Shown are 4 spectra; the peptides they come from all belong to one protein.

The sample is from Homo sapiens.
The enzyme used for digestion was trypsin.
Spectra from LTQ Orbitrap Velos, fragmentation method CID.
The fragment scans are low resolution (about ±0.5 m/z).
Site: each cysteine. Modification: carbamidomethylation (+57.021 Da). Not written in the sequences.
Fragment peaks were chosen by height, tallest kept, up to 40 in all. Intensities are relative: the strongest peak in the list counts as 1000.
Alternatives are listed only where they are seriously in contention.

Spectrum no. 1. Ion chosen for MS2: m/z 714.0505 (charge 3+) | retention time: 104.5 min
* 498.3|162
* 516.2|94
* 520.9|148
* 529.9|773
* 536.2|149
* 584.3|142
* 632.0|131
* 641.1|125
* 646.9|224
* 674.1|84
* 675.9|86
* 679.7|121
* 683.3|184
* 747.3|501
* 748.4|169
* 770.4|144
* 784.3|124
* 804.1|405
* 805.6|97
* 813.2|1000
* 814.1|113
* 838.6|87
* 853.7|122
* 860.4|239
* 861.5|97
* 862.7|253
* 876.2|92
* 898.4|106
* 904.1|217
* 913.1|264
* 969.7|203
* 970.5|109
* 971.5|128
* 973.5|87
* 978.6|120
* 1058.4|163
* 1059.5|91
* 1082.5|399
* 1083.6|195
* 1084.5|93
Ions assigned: 584.3 -> y5; 747.3 -> y6 +Y; 860.4 -> y7 +I; 1058.4 -> y9 +PT; 529.9 -> y9(2+); 784.3 -> y13(2+); 813.2 -> y14(2+) +G; 862.7 -> y15(2+) +V; 913.1 -> y16(2+) +T; 978.6 -> y17(2+) +M; 516.2 -> b5; 1082.5 -> b10; 641.1 -> b12(2+) +PT; 804.1 -> y14-18(2+); 498.3 -> b5-18; 632.0 -> b12-18(2+); 748.4 -> y6 M+1; 861.5 -> y7 M+1; 1059.5 -> y9 M+1; 1083.6 -> b10 M+1
Peptide call: ALMTVGK[Label:13C(6)15N(2)]EPFPTIYVDSQK[Label:13C(6)15N(2)] - 0.99

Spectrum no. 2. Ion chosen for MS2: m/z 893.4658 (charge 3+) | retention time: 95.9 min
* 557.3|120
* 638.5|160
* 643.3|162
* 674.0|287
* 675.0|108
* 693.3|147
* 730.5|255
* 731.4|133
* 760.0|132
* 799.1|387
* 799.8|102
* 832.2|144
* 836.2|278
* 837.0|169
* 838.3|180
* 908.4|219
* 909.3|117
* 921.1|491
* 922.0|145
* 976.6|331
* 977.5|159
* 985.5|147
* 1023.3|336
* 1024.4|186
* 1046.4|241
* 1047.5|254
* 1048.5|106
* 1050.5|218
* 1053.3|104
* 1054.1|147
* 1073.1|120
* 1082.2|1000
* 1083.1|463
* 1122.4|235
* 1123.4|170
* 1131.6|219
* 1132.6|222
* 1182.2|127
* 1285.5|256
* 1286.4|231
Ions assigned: 557.3 -> y4; 693.3 -> y5 +K[Label:13C(6)15N(2)]; 908.4 -> y7 +SQ; 1023.3 -> y8 +D; 1122.4 -> y9 +V; 1285.5 -> y10 +Y; 643.3 -> y10(2+); 799.1 -> y13(2+) +PTI; 921.1 -> y15(2+) +PF; 985.5 -> y16(2+) +E; 1082.2 -> y18(2+) +GK[Label:13C(6)15N(2)]; 1131.6 -> y19(2+) +V; 1182.2 -> y20(2+) +T; 838.3 -> b8; 976.6 -> y16-18(2+); 1073.1 -> y18-18(2+); 832.2 -> y21(3+) or b22(3+); 909.3 -> y7 M+1; 1024.4 -> y8 M+1; 1123.4 -> y9 M+1; 1286.4 -> y10 M+1
Peptide call: ALMTVGK[Label:13C(6)15N(2)]EPFPTIYVDSQK[Label:13C(6)15N(2)]ENER[Label:13C(6)15N(4)] - 0.99

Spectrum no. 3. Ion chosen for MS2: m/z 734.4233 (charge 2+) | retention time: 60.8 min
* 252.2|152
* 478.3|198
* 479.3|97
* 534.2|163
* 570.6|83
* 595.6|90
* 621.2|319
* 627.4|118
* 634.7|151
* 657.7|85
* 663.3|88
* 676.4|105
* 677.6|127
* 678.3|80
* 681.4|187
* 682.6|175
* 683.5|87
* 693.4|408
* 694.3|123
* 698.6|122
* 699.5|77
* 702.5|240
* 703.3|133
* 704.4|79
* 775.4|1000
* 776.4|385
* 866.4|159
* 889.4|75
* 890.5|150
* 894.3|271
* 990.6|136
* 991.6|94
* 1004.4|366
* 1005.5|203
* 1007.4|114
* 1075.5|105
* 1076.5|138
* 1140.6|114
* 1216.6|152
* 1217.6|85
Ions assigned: 252.2 -> y2 +PK[Label:13C(6)15N(2)]; 478.3 -> y4 +PE; 678.3 -> y6 +SL; 775.4 -> y7 +P; 890.5 -> y8 +D; 1004.4 -> y9 +N; 1140.6 -> y10 +K[Label:13C(6)15N(2)]; 627.4 -> y11(2+) +I; 693.4 -> b6; 990.6 -> b9 +PSL; 1216.6 -> b11 +PE; 676.4 -> b6-17; 694.3 -> b6 M+1; 776.4 -> y7 M+1; 991.6 -> b9 M+1; 1005.5 -> y9 M+1; 1217.6 -> b11 M+1
Peptide call: ITIK[Label:13C(6)15N(2)]NDPSLPEPK[Label:13C(6)15N(2)] - 0.99

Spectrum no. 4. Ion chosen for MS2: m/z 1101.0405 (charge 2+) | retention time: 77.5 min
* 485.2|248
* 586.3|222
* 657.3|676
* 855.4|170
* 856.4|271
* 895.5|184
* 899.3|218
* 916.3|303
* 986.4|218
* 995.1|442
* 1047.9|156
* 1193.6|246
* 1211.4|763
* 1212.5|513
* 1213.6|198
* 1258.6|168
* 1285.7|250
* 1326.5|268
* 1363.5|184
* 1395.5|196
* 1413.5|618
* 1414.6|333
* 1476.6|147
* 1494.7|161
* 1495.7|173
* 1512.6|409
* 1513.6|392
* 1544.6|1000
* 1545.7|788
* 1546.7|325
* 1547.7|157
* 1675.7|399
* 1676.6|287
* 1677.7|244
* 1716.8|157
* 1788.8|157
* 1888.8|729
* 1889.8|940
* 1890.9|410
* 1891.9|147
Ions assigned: 485.2 -> y5; 586.3 -> y6 +T; 657.3 -> y7 +A; 916.3 -> y10 +GSD; 1211.4 -> y12 +R[Label:13C(6)15N(4)]E; 1326.5 -> y13 +D; 1413.5 -> y14 +S; 1512.6 -> y15 +V; 1675.7 -> y16 +Y; 1788.8 -> y17 +L; 995.1 -> y19(2+) +AE; 1285.7 -> b11; 1544.6 -> b14 +GSD; 1716.8 -> b16 +AT; 1888.8 -> b18 +GD; 899.3 -> y10-17; 1193.6 -> y12-18; 1395.5 -> y14-18; 1494.7 -> y15-18; 1212.5 -> y12 M+1; 1414.6 -> y14 M+1; 1513.6 -> y15 M+1; 1545.7 -> b14 M+1; 1676.6 -> y16 M+1; 1889.8 -> b18 M+1
Peptide call: VLAELYVSDR[Label:13C(6)15N(4)]EGSDATGDGTK[Label:13C(6)15N(2)] - 0.99

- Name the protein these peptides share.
  Asparagine--tRNA ligase, cytoplasmic (NARS1, O43776).

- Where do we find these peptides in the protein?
  VLAELYVSDREGSDATGDGTK (2-22), ALMTVGKEPFPTIYVDSQK (32-50), ALMTVGKEPFPTIYVDSQKENER (32-54), ITIKNDPSLPEPK (101-113).

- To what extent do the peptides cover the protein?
  Sequence coverage is 10% (57 of 548 residues).